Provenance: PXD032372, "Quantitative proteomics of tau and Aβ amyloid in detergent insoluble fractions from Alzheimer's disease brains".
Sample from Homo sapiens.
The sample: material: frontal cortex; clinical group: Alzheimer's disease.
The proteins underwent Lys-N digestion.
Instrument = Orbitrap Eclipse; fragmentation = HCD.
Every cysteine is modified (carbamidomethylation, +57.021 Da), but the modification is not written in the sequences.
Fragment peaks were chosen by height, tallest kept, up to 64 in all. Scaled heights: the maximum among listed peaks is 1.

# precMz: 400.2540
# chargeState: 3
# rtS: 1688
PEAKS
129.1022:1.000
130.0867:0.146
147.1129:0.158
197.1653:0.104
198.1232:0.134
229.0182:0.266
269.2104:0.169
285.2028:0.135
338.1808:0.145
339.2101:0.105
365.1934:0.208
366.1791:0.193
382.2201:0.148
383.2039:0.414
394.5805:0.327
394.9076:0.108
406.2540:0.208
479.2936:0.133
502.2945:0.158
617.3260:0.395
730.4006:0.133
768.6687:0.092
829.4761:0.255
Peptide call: KIKVLDNQIK [99%]
Chemical formula: C54H99N15O15
Mass error: -3.6 ppm
Explained intensity: 57%
Bond coverage: 7 of 9
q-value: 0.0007
Taxon: Homo sapiens
Neutral mass: 1197.740 Da
Ion assignments: 129.1022 [y1-H2O]; 130.0867 [y1-NH3]; 147.1129 [y1]; 394.5805 [precursor-NH3+++]; 406.2540 [b7++]; 479.2936 [y8++]; 502.2945 [y4]; 617.3260 [y5]; 730.4006 [y6]; 829.4761 [y7]